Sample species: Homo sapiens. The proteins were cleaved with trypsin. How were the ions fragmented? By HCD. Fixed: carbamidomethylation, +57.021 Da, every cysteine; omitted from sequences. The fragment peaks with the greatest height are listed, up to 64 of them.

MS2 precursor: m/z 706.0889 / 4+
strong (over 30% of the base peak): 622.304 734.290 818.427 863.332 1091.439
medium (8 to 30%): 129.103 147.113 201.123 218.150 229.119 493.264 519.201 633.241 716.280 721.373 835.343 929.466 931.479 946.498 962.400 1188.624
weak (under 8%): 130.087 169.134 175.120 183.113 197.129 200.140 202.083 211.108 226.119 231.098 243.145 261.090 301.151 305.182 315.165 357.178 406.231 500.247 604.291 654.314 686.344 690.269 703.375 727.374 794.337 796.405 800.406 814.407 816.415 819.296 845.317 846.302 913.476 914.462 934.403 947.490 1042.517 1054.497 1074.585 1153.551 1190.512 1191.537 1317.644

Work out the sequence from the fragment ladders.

The 4+ precursor at m/z 706.0889 corresponds to a neutral mass of 2820.326 Da.

y series, C-terminal residue first, counted from water plus a proton (19.018):
y1 147.113: +128.095 = K
y2 218.150: +71.037 = A
y3 305.182: +87.032 = S
y4 406.231: +101.049 = T
y5 493.264: +87.033 = S
y6 622.304: +129.040 = E
y7 721.373: +99.069 = V
y8 818.427: +97.054 = P
y10 1074.585: +256.158 = a gap (could be K + Q, in either order)
y11 1188.624: +114.039 = N
Interval from the last y ion to the full peptide (MH+): 1632.71 = an unresolved gap

In the b series, reading runs from the N-terminus and begins at a proton (1.007):
b 519.201: +518.194 = an unresolved gap
b 633.241: +114.040 = N
b 734.290: +101.049 = T
b 863.332: +129.042 = E
b 962.400: +99.068 = V
b 1091.439: +129.039 = E
b 1190.512: +99.073 = V

The complement of y 1188.624 lies 443.21 from b 1190.512: an unresolved gap

So far the sequence reads <gap 518.194>NTEVEV<gap 443.21>N<gap 256.158>PVESTSAK, with masses in place of the unread parts.

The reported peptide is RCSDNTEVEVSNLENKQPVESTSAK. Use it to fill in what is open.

RC[Carbamidomethyl]SD weighs 518.191, for the gap of 518.194.
SNLE weighs 443.202, for the gap of 443.21.
KQ weighs 256.154, for the gap of 256.158.
Total: 2820.320 Da calculated, 2820.326 Da from the precursor.

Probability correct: 99%
Peaks accounted for: y1 147.113 | y2 218.150 | y3 305.182 | y4 406.231 | y5 493.264 | y6 622.304 | y7 721.373 | y8 818.427 | y10 1074.585 | y11 1188.624 | y15(2+) 816.415 | b4 519.201 | b5 633.241 | b6 734.290 | b7 863.332 | b8 962.400 | b9 1091.439 | b10 1190.512 | y1-H2O 129.103 | y1-NH3 130.087 | y2-H2O 200.140 | y2-NH3 201.123 | y6-H2O 604.291 | y9-NH3 929.466 | b6-H2O 716.280 | b7-H2O 845.317 | b7-NH3 846.302 | a8 934.403 | internal PV-CO 169.134 | internal PV 197.129 | internal SN 202.083 | internal EV-H2O 211.108 | internal QP 226.119 | internal EV 229.119 | internal TE 231.098 | internal NK 243.145 | internal VSN 301.151 | internal SNL 315.165 | internal NLE 357.178 | internal ENKQ 500.247